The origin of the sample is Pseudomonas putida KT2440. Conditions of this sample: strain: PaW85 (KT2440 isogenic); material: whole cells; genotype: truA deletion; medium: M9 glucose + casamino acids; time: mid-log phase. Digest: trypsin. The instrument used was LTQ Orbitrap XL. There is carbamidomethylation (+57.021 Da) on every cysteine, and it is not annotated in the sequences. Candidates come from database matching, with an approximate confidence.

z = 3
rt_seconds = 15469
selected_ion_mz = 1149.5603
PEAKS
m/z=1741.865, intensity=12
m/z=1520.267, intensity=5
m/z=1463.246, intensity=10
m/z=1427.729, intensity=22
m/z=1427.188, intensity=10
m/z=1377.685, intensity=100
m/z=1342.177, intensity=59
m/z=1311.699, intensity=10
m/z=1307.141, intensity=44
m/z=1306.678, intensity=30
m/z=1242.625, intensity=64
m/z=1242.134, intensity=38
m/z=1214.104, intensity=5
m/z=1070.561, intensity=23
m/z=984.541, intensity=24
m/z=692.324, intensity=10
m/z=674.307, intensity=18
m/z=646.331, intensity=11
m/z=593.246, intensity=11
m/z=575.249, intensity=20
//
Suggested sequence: TTGFDAVAAEGGSAAVEAVGAAHDAGISAFVGEELAK
Chance of being right: 55%
Could also be: anything else - 45%
Explained peaks: 1242.625 = y27++ | 1307.141 = y28++ | 1427.729 = y31++ | 575.249 = b6-H2O | 674.307 = b7-H2O | 646.331 = y6 | 593.246 = b6 | 692.324 = b7 | 1463.246 = y32++ | 1214.104 = y26++